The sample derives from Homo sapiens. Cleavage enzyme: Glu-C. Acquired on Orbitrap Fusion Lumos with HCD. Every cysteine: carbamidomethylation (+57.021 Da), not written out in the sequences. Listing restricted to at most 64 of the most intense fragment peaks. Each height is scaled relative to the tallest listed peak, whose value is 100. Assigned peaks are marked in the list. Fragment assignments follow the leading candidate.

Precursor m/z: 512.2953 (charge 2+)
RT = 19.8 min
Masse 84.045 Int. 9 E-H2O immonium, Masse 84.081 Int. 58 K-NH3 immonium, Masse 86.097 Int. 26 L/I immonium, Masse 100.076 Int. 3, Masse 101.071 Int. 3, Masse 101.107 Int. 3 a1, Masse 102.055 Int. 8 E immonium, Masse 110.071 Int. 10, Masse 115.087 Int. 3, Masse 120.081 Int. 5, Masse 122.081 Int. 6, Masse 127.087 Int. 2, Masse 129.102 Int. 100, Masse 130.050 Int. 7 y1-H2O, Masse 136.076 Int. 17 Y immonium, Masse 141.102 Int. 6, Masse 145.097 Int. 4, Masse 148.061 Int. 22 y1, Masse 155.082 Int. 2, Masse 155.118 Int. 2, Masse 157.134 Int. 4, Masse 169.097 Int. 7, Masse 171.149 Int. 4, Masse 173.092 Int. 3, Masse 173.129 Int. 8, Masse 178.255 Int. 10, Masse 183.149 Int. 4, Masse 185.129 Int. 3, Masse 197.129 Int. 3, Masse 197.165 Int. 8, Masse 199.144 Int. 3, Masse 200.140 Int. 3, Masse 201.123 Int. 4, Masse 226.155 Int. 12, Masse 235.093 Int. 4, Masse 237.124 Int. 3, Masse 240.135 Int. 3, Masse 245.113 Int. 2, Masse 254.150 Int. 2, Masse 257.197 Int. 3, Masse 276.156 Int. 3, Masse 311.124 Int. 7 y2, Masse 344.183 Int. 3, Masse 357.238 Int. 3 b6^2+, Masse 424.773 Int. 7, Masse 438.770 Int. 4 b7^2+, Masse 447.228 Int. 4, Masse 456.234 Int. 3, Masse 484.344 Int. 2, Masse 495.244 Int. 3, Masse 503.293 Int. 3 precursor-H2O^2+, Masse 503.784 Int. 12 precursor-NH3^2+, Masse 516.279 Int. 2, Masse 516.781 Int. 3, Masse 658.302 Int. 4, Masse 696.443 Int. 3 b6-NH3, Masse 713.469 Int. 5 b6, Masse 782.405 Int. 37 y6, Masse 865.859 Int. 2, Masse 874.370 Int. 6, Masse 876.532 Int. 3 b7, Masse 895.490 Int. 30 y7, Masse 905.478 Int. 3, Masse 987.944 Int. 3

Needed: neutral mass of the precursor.
From (m/z − 1.00728) × 2 we get 1022.576 Da.

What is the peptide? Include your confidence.
KITRLTYE
P(correct): 99%
Other contenders: none

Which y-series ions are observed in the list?
y1, y2, y6 and y7.

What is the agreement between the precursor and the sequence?
The calculated m/z equals 512.2953; accordingly, the error equals 0.0 ppm.